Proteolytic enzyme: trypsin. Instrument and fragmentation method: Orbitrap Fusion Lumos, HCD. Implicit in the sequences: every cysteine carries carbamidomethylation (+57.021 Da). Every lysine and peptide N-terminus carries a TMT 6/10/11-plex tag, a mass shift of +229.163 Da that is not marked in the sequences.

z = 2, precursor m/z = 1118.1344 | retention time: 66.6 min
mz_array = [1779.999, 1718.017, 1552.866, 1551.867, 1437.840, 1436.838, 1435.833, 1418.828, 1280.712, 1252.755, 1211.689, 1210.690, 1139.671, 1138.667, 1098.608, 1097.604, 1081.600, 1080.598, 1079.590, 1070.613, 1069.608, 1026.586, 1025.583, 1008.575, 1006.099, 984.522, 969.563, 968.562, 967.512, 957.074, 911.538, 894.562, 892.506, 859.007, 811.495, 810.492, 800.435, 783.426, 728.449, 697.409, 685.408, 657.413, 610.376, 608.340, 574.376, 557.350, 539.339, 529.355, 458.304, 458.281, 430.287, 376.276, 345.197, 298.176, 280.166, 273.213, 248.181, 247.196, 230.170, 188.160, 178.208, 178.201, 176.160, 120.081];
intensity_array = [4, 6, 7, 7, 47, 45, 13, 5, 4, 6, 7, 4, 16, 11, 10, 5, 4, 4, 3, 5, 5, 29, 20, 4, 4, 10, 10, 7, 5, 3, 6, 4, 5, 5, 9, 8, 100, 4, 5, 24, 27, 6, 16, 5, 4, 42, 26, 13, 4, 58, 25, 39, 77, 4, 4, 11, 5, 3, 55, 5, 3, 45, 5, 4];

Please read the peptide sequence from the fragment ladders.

The precursor m/z of 1118.1344 at charge 2+ translates to a neutral mass of 2234.254 Da.

y series, C-terminal residue first, counted from water plus a proton (19.018):
y1 376.276: +357.258 = K(+229.16)
y2 539.339: +163.063 = Y
y3 610.376: +71.037 = A
y4 697.409: +87.033 = S
y5 810.492: +113.083 = L/I
y6 911.538: +101.046 = T
y7 968.562: +57.024 = G
y8 1025.583: +57.021 = G
y9 1138.667: +113.084 = L/I
y ion 1435.833: +297.166 = a gap, left open
Taking the last y ion from MH+ leaves 799.43 = a gap, left open

For the b series, read from the N-terminus and start from a proton (1.007):
b1 345.197: +344.190 = D with the terminal +229.16
b2 458.281: +113.084 = L/I
b3 557.350: +99.069 = V
b4 685.408: +128.058 = Q
b5 800.435: +115.027 = D
b7 984.522: +184.087 = tentatively P + S, order unknown
b8 1097.604: +113.082 = L/I
b9 1210.690: +113.086 = L/I

Result: DLVQD[gap 184.087]LLGGTLSAYK, incomplete where a mass is shown. Leu and Ile weigh the same, so both are written L.

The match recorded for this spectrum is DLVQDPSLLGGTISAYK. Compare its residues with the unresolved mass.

184.087 = PS (calculated 184.085)
The whole peptide comes to 2234.256 Da, against 2234.254 measured.

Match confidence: 0.99
Fragment ions: b5 = 800.435, b1 = 345.197, b2 = 458.281, cleaved tag = 230.170, b3 = 557.350, y1 = 376.276, b4 = 685.408, y2 = 539.339, a2 = 430.287, y4 = 697.409, y8 = 1025.583, y3 = 610.376, y9 M+1 = 1139.671, a3 = 529.355, y12 = 1435.833, y9 = 1138.667, b7 = 984.522, y5 = 810.492, y7 = 968.562, a4 = 657.413, y6 = 911.538, a8 M+1 = 1070.613, b8 = 1097.604, a8 = 1069.608, int(PSL) = 298.176, int(PSL-18) = 280.166, b8-18 M+2 = 1081.600, b8-18 M+1 = 1080.598, b9 = 1210.690, b8-18 = 1079.590